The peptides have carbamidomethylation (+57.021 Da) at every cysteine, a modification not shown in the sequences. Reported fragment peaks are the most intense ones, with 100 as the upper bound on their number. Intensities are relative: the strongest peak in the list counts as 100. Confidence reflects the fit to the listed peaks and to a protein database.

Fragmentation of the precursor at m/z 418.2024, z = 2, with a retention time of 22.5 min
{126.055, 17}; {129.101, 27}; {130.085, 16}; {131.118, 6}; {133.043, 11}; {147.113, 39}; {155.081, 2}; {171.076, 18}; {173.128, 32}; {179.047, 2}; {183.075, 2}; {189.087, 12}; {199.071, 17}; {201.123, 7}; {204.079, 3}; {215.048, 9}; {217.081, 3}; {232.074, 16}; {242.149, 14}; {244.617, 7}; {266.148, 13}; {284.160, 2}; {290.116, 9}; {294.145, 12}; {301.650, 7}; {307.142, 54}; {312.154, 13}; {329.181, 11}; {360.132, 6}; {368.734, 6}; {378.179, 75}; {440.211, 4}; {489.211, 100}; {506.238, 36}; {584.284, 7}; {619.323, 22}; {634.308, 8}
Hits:
  ESIQACK - tentative, 50%
  ESLQACK - tentative, 50%
The I/L forms fit the peaks equally well.
Ions assigned, taking the likeliest candidate: {"y1-18": 129.101, "y1-17": 130.085, "immonium C(cam)": 133.043, "y1": 147.113, "int. SI-28": 173.128, "a2": 189.087, "b2-18": 199.071, "int. SI": 201.123, "int. AC-28": 204.079, "b2": 217.081, "int. AC": 232.074, "int. IQ": 242.149, "y2-17": 290.116, "y5-17^2+": 301.650, "y2": 307.142, "b3-18": 312.154, "int. SIQ": 329.181, "int. QAC": 360.132, "y3": 378.179, "b4-18": 440.211, "y4-17": 489.211, "y4": 506.238, "y5": 619.323}

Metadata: Sample from Homo sapiens. Recorded for this sample: material: cancer cell line. Cleavage enzyme: trypsin. Spectrometer: Q Exactive Plus.